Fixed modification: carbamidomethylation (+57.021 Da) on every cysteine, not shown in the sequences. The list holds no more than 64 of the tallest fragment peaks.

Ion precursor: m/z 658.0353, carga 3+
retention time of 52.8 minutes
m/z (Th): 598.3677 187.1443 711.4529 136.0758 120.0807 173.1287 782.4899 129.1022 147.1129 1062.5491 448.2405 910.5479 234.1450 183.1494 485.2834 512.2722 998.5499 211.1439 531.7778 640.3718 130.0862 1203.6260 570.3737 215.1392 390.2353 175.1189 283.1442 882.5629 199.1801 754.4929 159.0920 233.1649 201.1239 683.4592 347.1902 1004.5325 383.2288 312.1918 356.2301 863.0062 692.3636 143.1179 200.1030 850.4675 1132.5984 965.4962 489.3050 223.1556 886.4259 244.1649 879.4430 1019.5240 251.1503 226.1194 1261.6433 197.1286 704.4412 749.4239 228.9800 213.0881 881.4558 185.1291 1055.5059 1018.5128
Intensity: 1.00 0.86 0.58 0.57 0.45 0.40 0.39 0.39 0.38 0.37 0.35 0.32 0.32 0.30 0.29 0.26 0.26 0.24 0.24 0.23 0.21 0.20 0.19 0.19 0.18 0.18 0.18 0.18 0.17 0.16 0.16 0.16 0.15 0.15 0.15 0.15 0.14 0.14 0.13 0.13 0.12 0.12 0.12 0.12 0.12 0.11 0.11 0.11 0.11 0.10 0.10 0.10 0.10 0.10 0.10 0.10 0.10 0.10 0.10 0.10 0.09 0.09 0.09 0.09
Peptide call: RVASAILAQPDM[Oxidation]TLVGVSK
Match confidence: 0.98
Modified residues: oxidation on M12
Theoretical neutral mass: 1971.0823 Da
Precursor error: +0.9 ppm
Intensity explained: 46%
Backbone bonds with an ion: 11 of 18
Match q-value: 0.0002
Neutral mass: 1971.084 Da
Annotated peaks: 147.11 -> y1; 234.15 -> y2; 390.24 -> y4; 489.31 -> y5; 850.47 -> y8; 965.50 -> y9; 1062.55 -> y10; 531.78 -> y10 2+; 1261.64 -> y12; 485.28 -> b5; 598.37 -> b6; 711.45 -> b7; 356.23 -> b7 2+; 782.49 -> b8; 910.55 -> b9; 129.10 -> y1-H2O; 130.09 -> y1-NH3; 998.55 -> y10-CH4SO; 120.08 -> b2-NH3 2+; 570.37 -> a6; 683.46 -> a7; 754.49 -> a8

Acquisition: Recorded for this sample: organism: Metallosphaera javensis; material: whole cells; treatment: none (host monoculture). Digestion was done with trypsin. The peptide ions were fragmented by HCD; the mass spectrometer was Orbitrap Exploris 480.